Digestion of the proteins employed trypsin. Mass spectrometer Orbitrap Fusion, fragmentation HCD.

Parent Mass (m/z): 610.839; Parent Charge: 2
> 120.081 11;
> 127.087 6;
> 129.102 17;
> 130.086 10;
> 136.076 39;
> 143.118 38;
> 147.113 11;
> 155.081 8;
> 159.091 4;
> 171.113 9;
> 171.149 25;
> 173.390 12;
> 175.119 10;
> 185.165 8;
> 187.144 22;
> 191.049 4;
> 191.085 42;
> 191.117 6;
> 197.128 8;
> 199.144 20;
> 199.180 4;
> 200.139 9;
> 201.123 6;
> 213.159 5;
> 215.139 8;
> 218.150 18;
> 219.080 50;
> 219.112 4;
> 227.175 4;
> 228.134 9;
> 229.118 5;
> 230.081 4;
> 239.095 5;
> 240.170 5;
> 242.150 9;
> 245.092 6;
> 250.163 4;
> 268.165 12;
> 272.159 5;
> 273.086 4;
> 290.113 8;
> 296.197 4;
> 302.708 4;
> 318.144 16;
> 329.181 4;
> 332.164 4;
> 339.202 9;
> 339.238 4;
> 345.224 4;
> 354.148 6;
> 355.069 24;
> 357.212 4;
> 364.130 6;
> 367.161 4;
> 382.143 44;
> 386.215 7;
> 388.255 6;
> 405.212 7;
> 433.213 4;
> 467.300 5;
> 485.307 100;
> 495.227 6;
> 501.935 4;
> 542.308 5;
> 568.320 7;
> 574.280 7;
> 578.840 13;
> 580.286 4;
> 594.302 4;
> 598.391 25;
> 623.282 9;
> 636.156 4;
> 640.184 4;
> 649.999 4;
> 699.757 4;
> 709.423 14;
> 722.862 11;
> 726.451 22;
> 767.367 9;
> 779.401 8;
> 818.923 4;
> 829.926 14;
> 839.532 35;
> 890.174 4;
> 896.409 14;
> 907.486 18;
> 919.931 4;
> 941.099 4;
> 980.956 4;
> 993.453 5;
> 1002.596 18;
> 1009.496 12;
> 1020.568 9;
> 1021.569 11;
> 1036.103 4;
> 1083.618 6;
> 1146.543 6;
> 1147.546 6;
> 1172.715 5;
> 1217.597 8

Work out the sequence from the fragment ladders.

Charge 2+ and m/z 610.839 put the neutral mass of the precursor at 1219.663 Da.

Reading from the C-terminal end, the y series starts at water plus a proton (19.018):
y1 147.113: +128.095 = K
y2 218.150: +71.037 = A
y4 388.255: +170.105 = a gap (could be A + V, or G + L/I, in either order)
y5 485.307: +97.052 = P
y6 598.391: +113.084 = L/I
y7 726.451: +128.060 = Q
y8 839.532: +113.081 = L/I
y9 1002.596: +163.064 = Y
Remaining mass between the last y ion and MH+: 218.07 = a gap (could be A + M(+15.99), or M + S, in either order)

Take a proton (1.007) as the start and read the b series from the N-terminus:
b2 219.080: +218.073 = a gap (could be A + M(+15.99), or M + S, in either order)
b3 382.143: +163.063 = Y
b4 495.227: +113.084 = L/I
b5 623.282: +128.055 = Q

Putting the steps together: <218.073>YLQLP<170.105>AK. This is not a full sequence. Any L could be I.

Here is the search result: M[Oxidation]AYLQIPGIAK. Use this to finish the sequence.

M[Oxidation]A accounts for the 218.073 gap (calc. 218.073).
GI accounts for the 170.105 gap (calc. 170.106).
The whole peptide comes to 1219.663 Da, against 1219.663 measured.

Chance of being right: 0.99
Fragment annotation:
y1-H2O+: 129.102
y1-NH3+: 130.086
imm. Y: 136.076
y1+: 147.113
b2-CH4SO+: 155.081
a2+: 191.085
y2-H2O+: 200.139
y2-NH3+: 201.123
y2+: 218.150
b2+: 219.080
int LQ: 242.150
int IPG: 268.165
b3-CH4SO+: 318.144
int QIP: 339.202
a3+: 354.148
b3-H2O+: 364.130
b3+: 382.143
y4+: 388.255
int YLQ: 405.212
y5+: 485.307
b4+: 495.227
parent-CH4SO++: 578.840
y6+: 598.391
b5+: 623.282
y7-NH3+: 709.423
y7+: 726.451
y8+: 839.532
y9+: 1002.596
Another precursor seems to contribute: GITINIAHIEYQTAER (3+), giving b2+ 171.113, y1+ 175.119, b3+ 272.159, y6+ 767.367, y7+ 896.409, y8+ 1009.496, y10+ 1217.597